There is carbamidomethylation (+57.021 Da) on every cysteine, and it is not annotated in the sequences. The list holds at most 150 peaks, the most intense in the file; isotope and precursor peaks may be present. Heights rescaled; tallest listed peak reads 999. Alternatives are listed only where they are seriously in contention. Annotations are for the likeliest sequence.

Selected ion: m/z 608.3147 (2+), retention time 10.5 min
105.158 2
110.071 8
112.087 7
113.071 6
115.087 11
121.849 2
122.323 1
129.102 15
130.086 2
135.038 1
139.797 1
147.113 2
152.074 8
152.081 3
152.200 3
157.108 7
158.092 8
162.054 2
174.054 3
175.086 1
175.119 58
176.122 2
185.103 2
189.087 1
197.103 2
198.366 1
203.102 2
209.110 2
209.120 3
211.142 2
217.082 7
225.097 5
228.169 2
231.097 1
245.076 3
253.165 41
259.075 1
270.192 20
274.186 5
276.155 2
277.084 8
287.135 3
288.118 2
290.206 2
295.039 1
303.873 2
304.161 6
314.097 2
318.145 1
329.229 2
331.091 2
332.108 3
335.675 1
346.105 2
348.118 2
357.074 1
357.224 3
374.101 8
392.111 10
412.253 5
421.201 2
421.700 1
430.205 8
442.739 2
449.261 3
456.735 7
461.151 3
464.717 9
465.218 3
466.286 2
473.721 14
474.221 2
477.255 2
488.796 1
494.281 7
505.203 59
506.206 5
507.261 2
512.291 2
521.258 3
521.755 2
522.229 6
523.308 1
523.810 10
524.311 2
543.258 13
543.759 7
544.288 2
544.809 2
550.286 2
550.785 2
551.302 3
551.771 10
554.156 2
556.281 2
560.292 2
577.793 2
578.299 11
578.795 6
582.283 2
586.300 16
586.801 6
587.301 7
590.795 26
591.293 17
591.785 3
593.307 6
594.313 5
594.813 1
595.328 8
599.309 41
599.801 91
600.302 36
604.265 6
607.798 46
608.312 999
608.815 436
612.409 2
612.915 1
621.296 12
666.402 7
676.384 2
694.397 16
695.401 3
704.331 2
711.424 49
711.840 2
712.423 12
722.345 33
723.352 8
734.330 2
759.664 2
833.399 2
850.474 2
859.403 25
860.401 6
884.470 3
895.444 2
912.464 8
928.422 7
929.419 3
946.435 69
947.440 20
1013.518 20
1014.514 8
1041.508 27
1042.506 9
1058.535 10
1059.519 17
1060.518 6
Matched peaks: 175.119 [y1+ +R], 304.161 [y2+ +E], 522.229 [y3+ +W[Dioxidation]], 621.296 [y4+ +V], 722.345 [y5+ +T], 859.403 [y6+ +H], 430.205 [y6++], 946.435 [y7+ +S], 473.721 [y7++], 551.771 [y8++ +R], 270.192 [b2+ +LR], 357.224 [b3+ +S], 494.281 [b4+ +H], 595.328 [b5+ +T], 694.397 [b6+ +V], 912.464 [b7+ +W[Dioxidation]], 456.735 [b7++], 1041.508 [b8+ +E], 521.258 [b8++], 157.108 [y1-H2O+], 158.092 [y1-NH3+], 287.135 [y2-NH3+], 505.203 [y3-NH3+], 604.265 [y4-NH3+], 704.331 [y5-H2O+], 421.201 [y6-H2O++], 928.422 [y7-H2O+], 464.717 [y7-H2O++], 543.258 [y8-NH3++], 253.165 [b2-NH3+], 477.255 [b4-NH3+], 578.299 [b5-NH3+], 676.384 [b6-H2O+], 895.444 [b7-NH3+], 329.229 [a3+], 466.286 [a4+], 666.402 [a6+], 884.470 [a7+], 1013.518 [a8+], 599.309 [prec-H2O++], 599.801 [prec-NH3++], 608.312 [prec++], 197.103 [internal SH-CO], 225.097 [internal SH], 318.145 [internal VW[Dioxidation]], 348.118 [internal W[Dioxidation]E], 110.071 [Imm-H], 112.087 [Imm-R-NH3], 176.122 [y1+ M+1], 421.700 [y6-H2O++ M+1], 465.218 [y7-H2O++ M+1], 474.221 [y7++ M+1], 506.206 [y3-NH3+ M+1], 521.755 [b8++ M+1], 543.759 [y8-NH3++ M+1], 600.302 [prec-NH3++ M+1], 608.815 [prec++ M+1], 695.401 [b6+ M+1], 723.352 [y5+ M+1], 860.401 [y6+ M+1], 929.419 [y7-H2O+ M+1], 947.440 [y7+ M+1], 1014.514 [a8+ M+1], 1042.506 [b8+ M+1]
Matches:
* LRSHTVW[Dioxidation]ER, high
PTMs: dioxidation on W7; Calculated mass: 1214.6156 Da; Error: -0.6 ppm; Share of listed intensity explained: 84%; Cleavages seen: 8 of 8; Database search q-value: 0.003; Order not shown by the fragments: none

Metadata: Sampled organism(s): Homo sapiens. Tissue homogenized, TCA precipitated, reduced/alkylated, Lys-C/trypsin in-solution digest, C18 SepPak desalting, high-pH reversed-phase prefractionation into 12 fractions; nano-LC C18 1 h gradient, Q Exactive HF, positive ESI, data-dependent Top12 HCD. Conditions of this sample: material: right atrium biopsy; clinical group: mitral valve regurgitation; fraction: 3. Digestion enzyme: trypsin. MS/MS fragmentation: HCD.